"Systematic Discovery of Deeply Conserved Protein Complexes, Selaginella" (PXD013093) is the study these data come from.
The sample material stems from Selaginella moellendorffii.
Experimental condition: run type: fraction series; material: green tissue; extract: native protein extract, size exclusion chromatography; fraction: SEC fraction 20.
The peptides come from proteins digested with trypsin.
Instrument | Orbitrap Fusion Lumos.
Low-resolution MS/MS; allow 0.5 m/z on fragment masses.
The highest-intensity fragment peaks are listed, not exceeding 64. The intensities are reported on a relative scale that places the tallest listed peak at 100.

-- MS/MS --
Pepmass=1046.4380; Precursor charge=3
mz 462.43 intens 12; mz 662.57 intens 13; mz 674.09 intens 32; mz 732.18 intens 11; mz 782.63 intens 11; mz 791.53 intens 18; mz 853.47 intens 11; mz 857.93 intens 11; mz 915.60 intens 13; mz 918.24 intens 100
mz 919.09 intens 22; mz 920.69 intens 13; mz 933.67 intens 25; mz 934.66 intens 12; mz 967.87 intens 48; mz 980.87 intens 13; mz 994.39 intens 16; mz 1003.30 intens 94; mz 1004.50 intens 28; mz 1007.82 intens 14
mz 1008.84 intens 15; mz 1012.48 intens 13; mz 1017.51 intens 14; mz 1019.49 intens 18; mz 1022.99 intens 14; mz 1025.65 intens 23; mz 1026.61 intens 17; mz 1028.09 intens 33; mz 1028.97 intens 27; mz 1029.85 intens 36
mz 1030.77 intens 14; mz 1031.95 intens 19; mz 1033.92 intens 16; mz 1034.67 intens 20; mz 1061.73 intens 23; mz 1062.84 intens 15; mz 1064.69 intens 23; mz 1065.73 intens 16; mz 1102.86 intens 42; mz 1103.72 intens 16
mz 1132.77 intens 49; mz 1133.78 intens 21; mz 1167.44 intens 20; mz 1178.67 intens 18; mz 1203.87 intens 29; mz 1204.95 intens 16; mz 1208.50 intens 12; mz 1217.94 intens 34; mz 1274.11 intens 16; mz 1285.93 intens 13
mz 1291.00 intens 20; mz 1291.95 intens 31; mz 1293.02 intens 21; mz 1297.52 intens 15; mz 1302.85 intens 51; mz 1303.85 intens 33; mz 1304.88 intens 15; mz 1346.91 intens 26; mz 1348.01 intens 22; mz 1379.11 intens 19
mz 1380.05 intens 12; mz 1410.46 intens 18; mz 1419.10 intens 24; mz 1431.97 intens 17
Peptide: NADPFSATEGAAAVEEDDPAN(+0.98)GSEEAEEEGK (0.70); none of these (0.30)
Neutral mass: 3136.292 Da
Assigned peaks:
ion	m/z
y4	462.43
y6	662.57
y14^2+	732.18
y7	791.53
b9-H2O	915.60
y8	920.69
b9	933.67
b9 13C	934.66
y18^2+	967.87
b11	1061.73
b11 13C	1062.84
y10	1064.69
y10 13C	1065.73
b12	1132.77
b12 13C	1133.78
b13	1203.87
b13 13C	1204.95
y24^2+	1217.94
y26^2+	1297.52
b14	1302.85
b14 13C	1303.85
b15	1431.97